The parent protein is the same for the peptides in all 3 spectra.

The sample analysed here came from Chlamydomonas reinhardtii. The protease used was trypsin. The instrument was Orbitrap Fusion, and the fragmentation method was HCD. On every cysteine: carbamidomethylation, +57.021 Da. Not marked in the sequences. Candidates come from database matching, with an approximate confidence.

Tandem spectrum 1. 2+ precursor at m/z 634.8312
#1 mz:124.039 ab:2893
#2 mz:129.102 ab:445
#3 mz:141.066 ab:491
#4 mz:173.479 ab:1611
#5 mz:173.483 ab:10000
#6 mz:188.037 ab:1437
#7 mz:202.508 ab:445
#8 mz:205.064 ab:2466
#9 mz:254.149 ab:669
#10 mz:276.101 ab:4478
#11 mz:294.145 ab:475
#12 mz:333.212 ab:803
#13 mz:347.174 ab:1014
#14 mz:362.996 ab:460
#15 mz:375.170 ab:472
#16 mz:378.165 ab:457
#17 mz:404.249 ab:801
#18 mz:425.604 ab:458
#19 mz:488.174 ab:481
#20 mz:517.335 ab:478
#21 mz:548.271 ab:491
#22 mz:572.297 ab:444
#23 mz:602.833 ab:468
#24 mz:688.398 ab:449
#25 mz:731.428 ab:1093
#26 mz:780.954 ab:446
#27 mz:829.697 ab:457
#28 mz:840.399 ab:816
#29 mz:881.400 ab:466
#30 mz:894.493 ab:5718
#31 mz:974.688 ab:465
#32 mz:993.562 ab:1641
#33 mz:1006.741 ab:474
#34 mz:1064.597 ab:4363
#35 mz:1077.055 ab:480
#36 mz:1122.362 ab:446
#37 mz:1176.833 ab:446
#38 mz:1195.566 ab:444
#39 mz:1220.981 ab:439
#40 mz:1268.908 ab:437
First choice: GM[Oxidation]AVYDVLASVK - almost certain, 99%
Peak identities:
y1-H2O 129.10
b2-CH4SO 141.07
b2 205.06
b3 276.10
y3 333.21
a4 347.17
b4 375.17
int(VYD) 378.17
y4 404.25
y5 517.34
p-CH4SO(2+) 602.83
y7 731.43
y8 894.49
y9 993.56
y10 1064.60

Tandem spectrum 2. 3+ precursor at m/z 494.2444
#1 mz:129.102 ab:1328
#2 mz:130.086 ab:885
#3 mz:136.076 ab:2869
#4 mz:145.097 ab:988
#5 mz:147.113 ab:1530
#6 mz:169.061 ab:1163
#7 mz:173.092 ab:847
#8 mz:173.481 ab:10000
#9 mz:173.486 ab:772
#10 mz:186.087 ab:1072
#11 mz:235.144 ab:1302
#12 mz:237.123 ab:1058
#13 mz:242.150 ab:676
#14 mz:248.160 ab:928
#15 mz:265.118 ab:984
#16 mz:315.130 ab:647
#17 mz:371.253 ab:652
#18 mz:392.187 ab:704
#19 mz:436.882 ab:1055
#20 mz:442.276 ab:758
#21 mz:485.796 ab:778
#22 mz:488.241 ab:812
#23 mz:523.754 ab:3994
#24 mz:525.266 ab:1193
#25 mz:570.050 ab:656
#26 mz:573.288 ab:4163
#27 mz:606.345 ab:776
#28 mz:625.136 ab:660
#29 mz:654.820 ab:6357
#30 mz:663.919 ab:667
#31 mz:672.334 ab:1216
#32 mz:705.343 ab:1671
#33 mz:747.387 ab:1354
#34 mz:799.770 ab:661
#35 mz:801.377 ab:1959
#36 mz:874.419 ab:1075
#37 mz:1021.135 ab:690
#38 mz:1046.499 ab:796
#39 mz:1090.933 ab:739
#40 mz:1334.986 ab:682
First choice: ATYVHDRENFTK - almost certain, 99%
Peak identities:
y1-H2O 129.10
y1-NH3 130.09
Y immonium 136.08
a2 145.10
y1 147.11
b2 173.09
int(TY-CO) 237.12
y2 248.16
int(TY) 265.12
y10(3+) 436.88
p-H2O(3+) 488.24
y8(2+) 523.75
y9(2+) 573.29
y10(2+) 654.82
y11(2+) 705.34
y8 1046.50
Probable second peptide in the scan: GQEFYQSK (2+), giving b2 186.09, b3 315.13, y4 525.27, y5 672.33, y6 801.38

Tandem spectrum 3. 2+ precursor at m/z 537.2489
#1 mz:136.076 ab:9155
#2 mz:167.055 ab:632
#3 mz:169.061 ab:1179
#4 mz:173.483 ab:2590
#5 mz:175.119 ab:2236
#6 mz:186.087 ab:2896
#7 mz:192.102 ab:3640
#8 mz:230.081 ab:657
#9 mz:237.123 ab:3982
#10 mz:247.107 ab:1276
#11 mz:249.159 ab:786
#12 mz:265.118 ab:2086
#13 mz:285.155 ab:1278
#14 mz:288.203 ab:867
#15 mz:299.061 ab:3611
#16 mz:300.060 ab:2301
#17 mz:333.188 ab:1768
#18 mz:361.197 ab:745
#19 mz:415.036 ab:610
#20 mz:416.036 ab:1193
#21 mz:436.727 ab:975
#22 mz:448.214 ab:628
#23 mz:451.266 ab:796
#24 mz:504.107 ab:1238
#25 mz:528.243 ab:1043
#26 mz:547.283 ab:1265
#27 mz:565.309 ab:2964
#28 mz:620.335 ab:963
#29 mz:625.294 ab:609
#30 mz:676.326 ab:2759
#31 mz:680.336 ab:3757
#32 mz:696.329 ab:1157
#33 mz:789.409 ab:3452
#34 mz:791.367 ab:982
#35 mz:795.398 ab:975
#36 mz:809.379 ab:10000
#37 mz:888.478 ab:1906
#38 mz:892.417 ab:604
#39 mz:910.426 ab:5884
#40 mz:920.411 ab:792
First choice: YTEDNYLR - almost certain, 99%
Peak identities:
Y immonium 136.08
y1 175.12
a2 237.12
b2-H2O 247.11
b2 265.12
y2 288.20
y3 451.27
p-H2O(2+) 528.24
y4 565.31
y5 680.34
y6-H2O 791.37
y6 809.38
y7-H2O 892.42
y7 910.43

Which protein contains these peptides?
Uncharacterized protein (CHLRE_03g207700v5, A8IX41).

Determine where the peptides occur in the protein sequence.
ATYVHDRENFTK (12-23), GMAVYDVLASVK (69-80), YTEDNYLR (196-203).

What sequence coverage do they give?
The covered part amounts to 32 of 360 residues (9%).